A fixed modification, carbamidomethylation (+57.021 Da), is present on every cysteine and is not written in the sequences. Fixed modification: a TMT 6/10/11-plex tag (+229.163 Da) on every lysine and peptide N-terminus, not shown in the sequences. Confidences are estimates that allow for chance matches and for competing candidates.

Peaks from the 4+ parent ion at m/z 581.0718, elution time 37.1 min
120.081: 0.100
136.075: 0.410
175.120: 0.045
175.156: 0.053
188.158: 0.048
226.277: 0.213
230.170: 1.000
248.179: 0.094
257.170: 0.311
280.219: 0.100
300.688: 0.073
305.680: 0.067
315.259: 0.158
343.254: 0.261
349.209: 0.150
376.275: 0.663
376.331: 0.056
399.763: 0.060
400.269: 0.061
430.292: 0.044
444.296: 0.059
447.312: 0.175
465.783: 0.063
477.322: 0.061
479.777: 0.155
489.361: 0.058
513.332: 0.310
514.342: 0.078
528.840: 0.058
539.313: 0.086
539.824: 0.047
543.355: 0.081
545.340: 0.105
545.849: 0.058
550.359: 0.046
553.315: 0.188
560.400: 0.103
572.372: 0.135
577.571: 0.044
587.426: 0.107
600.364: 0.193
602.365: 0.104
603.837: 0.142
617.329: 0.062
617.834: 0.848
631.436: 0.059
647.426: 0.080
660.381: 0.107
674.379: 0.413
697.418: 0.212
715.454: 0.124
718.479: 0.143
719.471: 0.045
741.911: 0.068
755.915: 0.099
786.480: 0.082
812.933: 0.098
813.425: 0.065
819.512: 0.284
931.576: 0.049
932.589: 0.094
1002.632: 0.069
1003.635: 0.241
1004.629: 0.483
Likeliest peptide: KPNCFELYNPSHK (high, 99%)
PTMs: only the fixed ones | Chemical formula: C97[13C]12H168N23[15N]3O27S | Precursor mass error: -1.1 ppm | Share of listed intensity explained: 53% | Cleavages seen: 11 of 12 | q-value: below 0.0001 | Protein match: Cytohesin-3 (CYTH3, O43739) | Position in protein: 324-336 | Precursor neutral mass: 2320.258 Da
Fragment ions: y1 (376.275); y2 (513.332); y2++ (257.170); y3 (600.364); y3++ (300.688); y4 (697.418); y4++ (349.209); b1 (587.426); b3++ (399.763); b4++ (479.777); b5++ (553.315); b6++ (617.834); b7++ (674.379); b8++ (755.915); b9++ (812.933); immonium F (120.081); immonium Y (136.075); whole tag (230.170)

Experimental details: Biological source: Homo sapiens. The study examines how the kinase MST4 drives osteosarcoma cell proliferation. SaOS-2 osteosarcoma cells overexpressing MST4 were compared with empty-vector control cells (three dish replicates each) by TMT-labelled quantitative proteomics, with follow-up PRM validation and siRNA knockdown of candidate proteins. Sample conditions: strain: SaOS-2; material: osteosarcoma cells; tmt mix: MST4 overexpression and empty vector control, three replicates each. Proteins were digested with trypsin. Acquisition details: instrument Orbitrap Fusion, fragmentation HCD.